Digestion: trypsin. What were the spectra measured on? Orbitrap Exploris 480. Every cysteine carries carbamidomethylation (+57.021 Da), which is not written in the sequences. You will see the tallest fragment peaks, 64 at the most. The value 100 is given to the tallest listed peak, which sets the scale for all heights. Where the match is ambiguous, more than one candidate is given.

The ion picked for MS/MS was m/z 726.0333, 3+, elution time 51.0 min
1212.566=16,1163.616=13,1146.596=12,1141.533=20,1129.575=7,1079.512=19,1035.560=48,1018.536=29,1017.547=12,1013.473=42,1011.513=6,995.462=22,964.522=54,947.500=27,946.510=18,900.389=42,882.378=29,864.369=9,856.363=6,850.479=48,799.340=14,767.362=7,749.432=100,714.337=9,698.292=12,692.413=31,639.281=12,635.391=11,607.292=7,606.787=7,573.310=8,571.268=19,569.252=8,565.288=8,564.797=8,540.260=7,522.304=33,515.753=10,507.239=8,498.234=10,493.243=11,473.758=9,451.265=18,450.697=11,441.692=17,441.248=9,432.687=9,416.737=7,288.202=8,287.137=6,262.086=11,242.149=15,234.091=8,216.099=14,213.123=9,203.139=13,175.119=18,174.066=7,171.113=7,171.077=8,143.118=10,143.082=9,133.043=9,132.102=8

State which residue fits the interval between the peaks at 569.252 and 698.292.
For a gap of 129.040, the match is glutamate (E), with residue mass 129.043.

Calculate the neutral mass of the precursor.
Using (m/z − 1.00728) × 3, the mass is 2175.078 Da.

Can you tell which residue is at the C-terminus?
It is arginine (R).

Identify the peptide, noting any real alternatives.
CTLGHETTLQANTGGLAYIR 99%

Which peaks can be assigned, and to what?
749.43 is y7, 964.52 is y9, 850.48 is y8, 1035.56 is y10, 1013.47 is b9, 900.39 is b8, 522.30 is y4, 692.41 is y6, 882.38 is b8-H2O, 1018.54 is y10-NH3, 947.50 is y9-NH3, 995.46 is b9-H2O, 1141.53 is b10, 571.27 is b10²⁺, 946.51 is y9-H2O, 175.12 is y1, 451.27 is y3, 441.69 is b8-H2O²⁺, 1212.57 is b11, 242.15 is int LQ, 216.10 is int NT, 799.34 is b7, 1163.62 is y11, 1146.60 is y11-NH3, 698.29 is b6, 1017.55 is y10-H2O, 450.70 is b8²⁺, 635.39 is y5, 262.09 is b2, 143.12 is int LG-CO, 498.23 is b9-H2O²⁺, 714.34 is b13²⁺, 473.76 is y9-H2O²⁺, 133.04 is a1, 234.09 is a2, 288.20 is y2, 569.25 is b5, 573.31 is y11-H2O²⁺, 507.24 is b9²⁺, 606.79 is b11²⁺, 607.29 is b11²⁺ isotope, 171.11 is int LG, 416.74 is y8-H2O²⁺, 287.14 is int ANT